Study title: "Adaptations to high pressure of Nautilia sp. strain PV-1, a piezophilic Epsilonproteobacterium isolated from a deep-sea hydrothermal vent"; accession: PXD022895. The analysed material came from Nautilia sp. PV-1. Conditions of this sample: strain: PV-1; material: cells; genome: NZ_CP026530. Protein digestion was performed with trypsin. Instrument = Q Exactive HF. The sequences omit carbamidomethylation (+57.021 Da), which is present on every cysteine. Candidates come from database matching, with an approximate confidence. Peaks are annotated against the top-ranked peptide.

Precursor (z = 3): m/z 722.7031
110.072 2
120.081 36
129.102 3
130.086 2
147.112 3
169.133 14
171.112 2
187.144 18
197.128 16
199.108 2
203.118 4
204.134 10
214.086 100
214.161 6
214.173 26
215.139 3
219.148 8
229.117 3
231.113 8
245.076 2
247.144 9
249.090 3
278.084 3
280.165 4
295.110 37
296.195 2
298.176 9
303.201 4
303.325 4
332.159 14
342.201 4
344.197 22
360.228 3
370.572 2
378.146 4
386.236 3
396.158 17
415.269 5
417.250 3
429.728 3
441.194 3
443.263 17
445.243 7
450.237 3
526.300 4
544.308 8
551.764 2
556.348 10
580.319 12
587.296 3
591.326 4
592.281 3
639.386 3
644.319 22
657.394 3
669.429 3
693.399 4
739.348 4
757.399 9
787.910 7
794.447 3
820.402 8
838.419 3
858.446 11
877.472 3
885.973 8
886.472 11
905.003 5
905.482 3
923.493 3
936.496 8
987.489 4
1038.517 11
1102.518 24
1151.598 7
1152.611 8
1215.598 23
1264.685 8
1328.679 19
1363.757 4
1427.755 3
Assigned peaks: 147.112: y1 +K; 204.134: y2 +G; 303.201: y3 +V; 450.237: y4 +M(ox); 587.296: y5 +H; 644.319: y6 +G; 757.399: y7 +L; 858.446: y8 +T; 429.728: y8 2+; 987.489: y9 +E; 1102.518: y10 +D; 551.764: y10 2+; 1215.598: y11 +L; 1328.679: y12 +L; 1427.755: y13 +V; 787.910: y14 2+ +F; 885.973: y16 2+ +PV; 936.496: y17 2+ +T; 295.110: b2 +FM(ox); 396.158: b3 +T; 592.281: b5 +PV; 739.348: b6 +F; 838.419: b7 +V; 129.102: y1-H2O; 130.086: y1-NH3; 386.236: y4-CH4SO; 580.319: y6-CH4SO; 693.399: y7-CH4SO; 794.447: y8-CH4SO; 923.493: y9-CH4SO; 1038.517: y10-CH4SO; 1151.598: y11-CH4SO; 1264.685: y12-CH4SO; 1363.757: y13-CH4SO; 231.113: b2-CH4SO; 332.159: b3-CH4SO; 378.146: b3-H2O; 820.402: b7-H2O; 280.165: internal TPV-H2O; 298.176: internal TPV; 342.201: internal LLD; 344.197: internal PVF; 360.228: internal FVL; 441.194: internal GHM(ox)V; 443.263: internal PVFV; 445.243: internal TPVF; 556.348: internal PVFVL; 669.429: internal PVFVLL; 110.072: imm H; 120.081: imm F; 886.472: y16 2+ isotope; 1152.611: y11-CH4SO isotope
Call: FM(ox)TPVFVLLDETLGHM(ox)VGK
How sure: secure, 99%
Runners-up: nothing close
Modified residues: oxidation on M2 and oxidation on M16; Chemical formula: C99H156N22O28S2; Calculated mass: 2165.0901 Da; Mass error: -1.2 ppm; Matched intensity: 63%; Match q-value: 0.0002; Protein: OorA subunit of 2-oxoglutarate:acceptor oxidoreductase (NAMH_1228, B9L5I3); Residues: 161-179; Neutral mass: 2165.087 Da; Order not fixed by the main ion series: F1-M2, P4-V5